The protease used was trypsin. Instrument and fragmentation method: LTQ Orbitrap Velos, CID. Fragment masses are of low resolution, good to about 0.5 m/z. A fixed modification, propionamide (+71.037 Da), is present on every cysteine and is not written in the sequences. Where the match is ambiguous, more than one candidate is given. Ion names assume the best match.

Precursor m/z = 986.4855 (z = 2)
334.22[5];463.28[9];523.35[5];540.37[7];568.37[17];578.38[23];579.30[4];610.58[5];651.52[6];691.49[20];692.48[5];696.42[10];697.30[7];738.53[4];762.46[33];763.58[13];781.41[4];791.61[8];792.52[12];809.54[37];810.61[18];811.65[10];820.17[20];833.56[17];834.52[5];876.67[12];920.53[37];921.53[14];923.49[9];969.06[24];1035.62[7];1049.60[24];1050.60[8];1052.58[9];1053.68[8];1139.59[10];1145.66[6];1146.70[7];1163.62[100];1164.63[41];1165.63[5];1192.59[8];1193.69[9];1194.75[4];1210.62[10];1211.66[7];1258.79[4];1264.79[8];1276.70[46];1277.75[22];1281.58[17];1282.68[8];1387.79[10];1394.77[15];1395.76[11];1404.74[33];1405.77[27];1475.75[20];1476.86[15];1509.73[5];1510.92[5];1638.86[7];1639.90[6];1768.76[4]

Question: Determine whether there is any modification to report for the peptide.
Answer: None.

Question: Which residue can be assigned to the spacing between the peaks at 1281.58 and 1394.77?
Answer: Observed 113.19, residue mass 113.08, matched to leucine or isoleucine (L/I).

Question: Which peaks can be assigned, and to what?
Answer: 463.28 y(5) | 578.38 y(6) +D | 691.49 y(7) +L | 762.46 y(8) +A | 833.56 y(9) +A | 920.53 y(10) +S | 1049.60 y(11) +E | 1163.62 y(12) +N | 1276.70 y(13) +I | 1404.74 y(14) +Q | 1475.75 y(15) +A | 738.53 y(15)²⁺ | 1638.86 y(16) +Y | 820.17 y(16)²⁺ | 876.67 y(17)²⁺ +I | 334.22 b(3) +GYI | 568.37 b(5) +YA | 696.42 b(6) +Q | 809.54 b(7) +I | 923.49 b(8) +N | 1052.58 b(9) +E | 1139.59 b(10) +S | 1210.62 b(11) +A | 1281.58 b(12) +A | 1394.77 b(13) +L | 1509.73 b(14) +D | 1768.76 b(17) +SAT | 1145.66 y(12)-H2O | 1146.70 y(12)-NH3 | 1258.79 y(13)-H2O | 1387.79 y(14)-NH3 | 791.61 b(7)-H2O | 792.52 b(7)-NH3 | 1035.62 b(9)-NH3 | 1192.59 b(11)-H2O | 1193.69 b(11)-NH3 | 1264.79 b(12)-NH3 | 540.37 a(5) | 781.41 a(7) | 579.30 y(6) iso1 | 692.48 y(7) iso1 | 763.58 y(8) iso1 | 810.61 b(7) iso1 | 834.52 y(9) iso1 | 921.53 y(10) iso1 | 1050.60 y(11) iso1 | 1053.68 b(9) iso1 | 1164.63 y(12) iso1 | 1194.75 b(11)-NH3 iso1 | 1211.66 b(11) iso1 | 1277.75 y(13) iso1 | 1282.68 b(12) iso1 | 1395.76 b(13) iso1 | 1405.77 y(14) iso1 | 1476.86 y(15) iso1

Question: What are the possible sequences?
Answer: GYIYAQINESAALDSATGK
Est. probability: 99%

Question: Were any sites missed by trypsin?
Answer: No.

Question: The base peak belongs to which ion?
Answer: m/z 1163.62 corresponds to y(12), i.e. the last 12 residues (NESAALDSATGK), charge 1+.